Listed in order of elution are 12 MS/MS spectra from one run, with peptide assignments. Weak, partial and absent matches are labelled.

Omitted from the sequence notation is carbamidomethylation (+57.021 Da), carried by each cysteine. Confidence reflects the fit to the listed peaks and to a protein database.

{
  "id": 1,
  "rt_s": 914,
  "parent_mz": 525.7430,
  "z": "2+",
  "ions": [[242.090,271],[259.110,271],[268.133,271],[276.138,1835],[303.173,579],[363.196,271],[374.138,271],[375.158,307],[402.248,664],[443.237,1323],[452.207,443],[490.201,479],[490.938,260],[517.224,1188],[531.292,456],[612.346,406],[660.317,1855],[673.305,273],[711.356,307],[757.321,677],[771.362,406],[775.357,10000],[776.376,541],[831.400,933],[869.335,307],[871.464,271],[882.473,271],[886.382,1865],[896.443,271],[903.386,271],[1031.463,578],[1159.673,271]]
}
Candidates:
1. FQDEEVQR, very likely, 95%
Neutral mass: 1049.471 Da
Fragment annotation:
mz,ion
303.173,y2
402.248,y3
531.292,y4
660.317,y5
775.357,y6
903.386,y7
452.207,y7²⁺
276.138,b2
757.321,y6-H2O
886.382,y7-NH3
259.110,b2-NH3
374.138,b3-NH3
517.224,parent-NH3²⁺

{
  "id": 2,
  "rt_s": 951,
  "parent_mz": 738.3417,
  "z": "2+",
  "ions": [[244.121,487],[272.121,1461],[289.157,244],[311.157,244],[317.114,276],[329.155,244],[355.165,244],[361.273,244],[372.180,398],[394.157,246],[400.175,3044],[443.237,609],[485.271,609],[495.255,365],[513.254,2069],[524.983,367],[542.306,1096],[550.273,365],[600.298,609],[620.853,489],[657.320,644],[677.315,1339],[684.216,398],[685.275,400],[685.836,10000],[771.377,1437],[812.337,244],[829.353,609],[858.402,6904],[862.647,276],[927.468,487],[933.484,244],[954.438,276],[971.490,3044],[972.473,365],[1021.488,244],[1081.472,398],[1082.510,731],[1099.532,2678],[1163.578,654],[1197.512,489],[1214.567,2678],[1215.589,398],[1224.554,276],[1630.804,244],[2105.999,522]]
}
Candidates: unassigned
Neutral mass: 1474.669 Da

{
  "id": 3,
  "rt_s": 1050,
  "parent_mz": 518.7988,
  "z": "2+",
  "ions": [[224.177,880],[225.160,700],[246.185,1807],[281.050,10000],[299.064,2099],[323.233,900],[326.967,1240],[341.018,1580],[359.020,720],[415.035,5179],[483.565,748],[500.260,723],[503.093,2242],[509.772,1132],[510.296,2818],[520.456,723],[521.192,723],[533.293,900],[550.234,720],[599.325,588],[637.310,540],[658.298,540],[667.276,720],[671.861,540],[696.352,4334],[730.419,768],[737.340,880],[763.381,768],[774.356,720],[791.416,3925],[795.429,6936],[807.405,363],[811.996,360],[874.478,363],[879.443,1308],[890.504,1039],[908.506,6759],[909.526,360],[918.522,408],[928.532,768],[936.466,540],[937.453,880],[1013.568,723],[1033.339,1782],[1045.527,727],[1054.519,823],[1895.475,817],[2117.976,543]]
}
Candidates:
1. KLVYTGEVK, very likely, 95%
Neutral mass: 1035.583 Da
Fragment annotation:
mz,ion
246.185,y2
533.293,y5
696.352,y6
795.429,y7
908.506,y8
791.416,b7
890.504,b8
224.177,b2-H2O
225.160,b2-NH3
323.233,b3-H2O
510.296,parent-NH3²⁺

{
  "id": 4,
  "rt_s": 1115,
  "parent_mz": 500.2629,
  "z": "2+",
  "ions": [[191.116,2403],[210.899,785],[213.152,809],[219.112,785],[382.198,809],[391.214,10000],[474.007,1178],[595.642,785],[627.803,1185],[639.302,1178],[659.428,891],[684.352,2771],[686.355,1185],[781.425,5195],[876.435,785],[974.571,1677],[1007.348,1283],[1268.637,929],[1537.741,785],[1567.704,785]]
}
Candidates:
1. AFPHADTLK, likely, 75%
Neutral mass: 998.511 Da
Fragment annotation:
mz,ion
684.352,y6
781.425,y7
391.214,y7²⁺
219.112,b2
639.302,b6
382.198,y7-H2O²⁺
191.116,a2

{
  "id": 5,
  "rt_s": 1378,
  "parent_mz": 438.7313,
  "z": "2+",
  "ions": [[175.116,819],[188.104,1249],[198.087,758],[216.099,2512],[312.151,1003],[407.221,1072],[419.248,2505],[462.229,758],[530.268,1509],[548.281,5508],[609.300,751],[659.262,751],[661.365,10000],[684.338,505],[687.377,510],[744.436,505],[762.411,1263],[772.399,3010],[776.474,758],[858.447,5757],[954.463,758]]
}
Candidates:
1. NTLEMIR, very likely, 95%
Neutral mass: 875.448 Da
Fragment annotation:
mz,ion
175.116,y1
419.248,y3
548.281,y4
661.365,y5
762.411,y6
216.099,b2
530.268,y4-H2O
198.087,b2-H2O
312.151,b3-NH3
684.338,b6-H2O
188.104,a2

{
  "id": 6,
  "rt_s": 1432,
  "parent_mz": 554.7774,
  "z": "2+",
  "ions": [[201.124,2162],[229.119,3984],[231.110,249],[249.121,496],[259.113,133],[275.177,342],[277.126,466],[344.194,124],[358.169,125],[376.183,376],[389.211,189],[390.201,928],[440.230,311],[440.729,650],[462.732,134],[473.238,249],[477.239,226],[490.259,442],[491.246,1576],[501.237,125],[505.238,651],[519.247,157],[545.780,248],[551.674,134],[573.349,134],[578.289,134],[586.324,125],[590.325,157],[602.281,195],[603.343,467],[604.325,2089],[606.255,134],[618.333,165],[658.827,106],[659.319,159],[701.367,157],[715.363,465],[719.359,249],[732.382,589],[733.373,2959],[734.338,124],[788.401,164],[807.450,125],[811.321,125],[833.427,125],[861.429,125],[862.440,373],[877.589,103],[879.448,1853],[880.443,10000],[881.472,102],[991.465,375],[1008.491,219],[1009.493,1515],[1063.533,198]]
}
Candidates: not identified
Neutral mass: 1107.540 Da
A peptide near this m/z would explain some peaks: VEFEITNGAK (2+), giving b2 229.119, b3 376.183, y4 389.211, y5 490.259, y6 603.343, b6 719.359, y7 732.382, y8 879.448, y9 1008.491

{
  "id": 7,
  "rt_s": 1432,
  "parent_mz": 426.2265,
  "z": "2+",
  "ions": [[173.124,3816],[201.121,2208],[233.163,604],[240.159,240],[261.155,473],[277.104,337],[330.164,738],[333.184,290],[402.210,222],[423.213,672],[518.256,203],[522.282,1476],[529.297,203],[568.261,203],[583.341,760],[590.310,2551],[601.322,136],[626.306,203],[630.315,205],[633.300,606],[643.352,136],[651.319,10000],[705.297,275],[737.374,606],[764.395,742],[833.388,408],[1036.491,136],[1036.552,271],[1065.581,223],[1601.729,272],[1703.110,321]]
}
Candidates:
1. SLEVFEK, likely, 80%
Neutral mass: 850.438 Da
Fragment annotation:
mz,ion
423.213,y3
522.282,y4
651.319,y5
764.395,y6
201.121,b2
330.164,b3
633.300,y5-H2O
173.124,a2

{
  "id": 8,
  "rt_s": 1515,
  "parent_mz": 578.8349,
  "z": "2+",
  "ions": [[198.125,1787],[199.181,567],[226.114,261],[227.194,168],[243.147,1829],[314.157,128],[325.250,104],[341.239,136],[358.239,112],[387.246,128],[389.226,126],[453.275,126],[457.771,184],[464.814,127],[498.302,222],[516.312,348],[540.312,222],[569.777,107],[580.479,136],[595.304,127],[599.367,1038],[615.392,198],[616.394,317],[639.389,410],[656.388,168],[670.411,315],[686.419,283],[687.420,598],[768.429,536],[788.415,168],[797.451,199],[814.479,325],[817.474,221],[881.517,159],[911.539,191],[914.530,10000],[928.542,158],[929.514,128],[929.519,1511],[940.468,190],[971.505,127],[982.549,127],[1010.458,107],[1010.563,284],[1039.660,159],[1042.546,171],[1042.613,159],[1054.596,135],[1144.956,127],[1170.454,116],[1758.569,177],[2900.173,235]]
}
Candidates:
1. NQDQAILKVK, likely, 80%
Neutral mass: 1155.655 Da
Fragment annotation:
mz,ion
457.771,y8²⁺
1042.613,y9
1010.563,b9

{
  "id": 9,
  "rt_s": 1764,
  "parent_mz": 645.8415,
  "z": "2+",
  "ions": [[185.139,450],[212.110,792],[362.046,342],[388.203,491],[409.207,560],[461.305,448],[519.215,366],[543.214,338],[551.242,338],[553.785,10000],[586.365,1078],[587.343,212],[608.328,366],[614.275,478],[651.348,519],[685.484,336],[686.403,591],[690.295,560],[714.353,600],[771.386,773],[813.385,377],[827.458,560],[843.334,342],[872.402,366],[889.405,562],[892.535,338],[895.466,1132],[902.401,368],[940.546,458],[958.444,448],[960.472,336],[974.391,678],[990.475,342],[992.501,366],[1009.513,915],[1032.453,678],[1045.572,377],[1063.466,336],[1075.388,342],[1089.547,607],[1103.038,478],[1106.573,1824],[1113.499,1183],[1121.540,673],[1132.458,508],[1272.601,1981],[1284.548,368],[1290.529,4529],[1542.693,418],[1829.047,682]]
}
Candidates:
1. AIPNYNVMGLAK, likely, 80%
Neutral mass: 1289.668 Da
Fragment annotation:
mz,ion
895.466,y8
1009.513,y9
1106.573,y10
553.785,y10²⁺
960.472,b9
992.501,y9-NH3
1089.547,y10-NH3

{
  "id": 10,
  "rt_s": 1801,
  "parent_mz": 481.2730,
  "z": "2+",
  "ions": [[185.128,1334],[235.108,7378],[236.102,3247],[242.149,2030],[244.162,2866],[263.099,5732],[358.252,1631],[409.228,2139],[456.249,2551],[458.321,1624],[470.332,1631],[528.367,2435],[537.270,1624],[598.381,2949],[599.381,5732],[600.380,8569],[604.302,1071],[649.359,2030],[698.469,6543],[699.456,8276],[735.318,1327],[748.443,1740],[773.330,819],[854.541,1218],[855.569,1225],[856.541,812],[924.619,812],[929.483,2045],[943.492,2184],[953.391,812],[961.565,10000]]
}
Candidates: none found
Neutral mass: 960.531 Da

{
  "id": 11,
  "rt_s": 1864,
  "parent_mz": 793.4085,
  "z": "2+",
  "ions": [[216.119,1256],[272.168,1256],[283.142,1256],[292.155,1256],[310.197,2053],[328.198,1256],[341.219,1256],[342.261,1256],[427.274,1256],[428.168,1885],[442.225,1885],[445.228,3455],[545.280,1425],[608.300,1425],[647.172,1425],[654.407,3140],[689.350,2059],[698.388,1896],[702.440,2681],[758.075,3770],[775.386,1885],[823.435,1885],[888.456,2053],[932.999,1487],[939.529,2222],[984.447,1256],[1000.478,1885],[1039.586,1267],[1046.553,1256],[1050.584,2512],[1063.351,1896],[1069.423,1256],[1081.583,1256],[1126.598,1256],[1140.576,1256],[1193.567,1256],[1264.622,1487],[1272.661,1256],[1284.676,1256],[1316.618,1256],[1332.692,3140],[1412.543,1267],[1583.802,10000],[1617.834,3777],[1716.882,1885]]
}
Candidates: unknown
Neutral mass: 1584.802 Da

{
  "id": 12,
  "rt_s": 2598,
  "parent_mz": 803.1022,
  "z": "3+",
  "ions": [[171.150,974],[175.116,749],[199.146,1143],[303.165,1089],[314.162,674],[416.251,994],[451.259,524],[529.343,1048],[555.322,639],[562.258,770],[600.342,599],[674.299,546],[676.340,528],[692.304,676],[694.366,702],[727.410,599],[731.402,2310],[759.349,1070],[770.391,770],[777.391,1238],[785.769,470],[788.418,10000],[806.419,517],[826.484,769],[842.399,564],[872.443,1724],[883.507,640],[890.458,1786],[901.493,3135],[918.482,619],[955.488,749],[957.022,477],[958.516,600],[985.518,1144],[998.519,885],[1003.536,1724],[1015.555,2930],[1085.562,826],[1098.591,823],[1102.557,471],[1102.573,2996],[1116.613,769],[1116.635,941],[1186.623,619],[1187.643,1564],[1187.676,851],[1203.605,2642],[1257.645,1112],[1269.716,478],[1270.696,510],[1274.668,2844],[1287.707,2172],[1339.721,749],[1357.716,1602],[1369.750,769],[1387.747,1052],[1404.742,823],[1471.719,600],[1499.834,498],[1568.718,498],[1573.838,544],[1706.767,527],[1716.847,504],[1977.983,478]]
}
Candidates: no confident match
Neutral mass: 2406.285 Da

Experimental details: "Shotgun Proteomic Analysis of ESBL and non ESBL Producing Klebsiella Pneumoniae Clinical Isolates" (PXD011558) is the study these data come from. Derived from Klebsiella pneumoniae subsp. pneumoniae KP5-1. Shotgun proteomics of clinical Klebsiella pneumoniae isolates, comparing isolates that produce extended-spectrum beta-lactamase (ESBL) with non-producers. Proteins were cut into peptides with trypsin. For these measurements the instrument was TripleTOF 5600.